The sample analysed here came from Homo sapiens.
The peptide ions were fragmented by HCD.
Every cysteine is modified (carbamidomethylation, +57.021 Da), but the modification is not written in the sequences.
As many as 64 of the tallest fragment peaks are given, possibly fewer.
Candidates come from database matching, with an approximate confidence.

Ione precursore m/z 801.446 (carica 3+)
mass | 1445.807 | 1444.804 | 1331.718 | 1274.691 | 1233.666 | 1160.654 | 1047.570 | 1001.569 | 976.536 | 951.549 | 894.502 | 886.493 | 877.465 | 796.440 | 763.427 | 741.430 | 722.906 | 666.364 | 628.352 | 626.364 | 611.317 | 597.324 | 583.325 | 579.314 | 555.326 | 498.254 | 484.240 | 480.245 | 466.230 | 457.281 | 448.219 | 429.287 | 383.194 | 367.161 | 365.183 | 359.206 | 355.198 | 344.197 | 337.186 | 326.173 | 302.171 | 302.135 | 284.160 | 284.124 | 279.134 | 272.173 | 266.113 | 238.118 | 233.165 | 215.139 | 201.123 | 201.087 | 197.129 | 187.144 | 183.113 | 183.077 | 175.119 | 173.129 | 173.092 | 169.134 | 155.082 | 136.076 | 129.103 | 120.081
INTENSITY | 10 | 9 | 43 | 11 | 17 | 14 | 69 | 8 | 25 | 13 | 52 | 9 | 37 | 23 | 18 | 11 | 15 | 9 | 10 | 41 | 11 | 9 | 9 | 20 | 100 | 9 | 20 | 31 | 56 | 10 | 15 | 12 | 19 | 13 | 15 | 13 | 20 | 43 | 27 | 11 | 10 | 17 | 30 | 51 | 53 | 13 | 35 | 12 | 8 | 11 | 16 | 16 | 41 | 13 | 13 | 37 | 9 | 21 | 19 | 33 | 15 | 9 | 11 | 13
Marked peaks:
* 175.119 = y1+
* 272.173 = y2+
* 359.206 = y3+
* 555.326 = y5+
* 626.364 = y6+
* 763.427 = y7+
* 877.465 = y8+
* 976.536 = y9+
* 1047.570 = y10+
* 1160.654 = y11+
* 1274.691 = y12+
* 1331.718 = y13+
* 666.364 = y13++
* 1444.804 = y14+
* 722.906 = y14++
* 796.440 = y15++
* 894.502 = y17++
* 1001.569 = y19++
* 201.087 = b2+
* 302.135 = b3+
* 183.077 = b2-H2O+
* 284.124 = b3-H2O+
* 383.194 = b4-H2O+
* 484.240 = b5-H2O+
* 597.324 = b6-H2O+
* 173.092 = a2+
* 169.134 = int. PV-CO
* 173.129 = int. TV-CO
* 183.113 = int. TV-H2O
* 187.144 = int. TL-CO
* 197.129 = int. PV
* 201.123 = int. TV
* 215.139 = int. TL
* 284.160 = int. PVS
* 302.171 = int. TVT
* 344.197 = int. PVF
* 355.198 = int. APVS
* 457.281 = int. LPVF
* 120.081 = F immonium
* 1445.807 = y14+ isotope
Peptide call: EATVTLPVFIGNIAVNHAPVSPR
Confidence: confident
Mods: none
Elemental formula: C109H176N30O31
Share of listed intensity explained: 69%
Bond coverage: 18 of 22
Taxon: Homo sapiens
Precursor neutral mass: 2401.316 Da
Order not fixed by the main ion series: E1-A2, T5-L6, P7-V8, P19-V20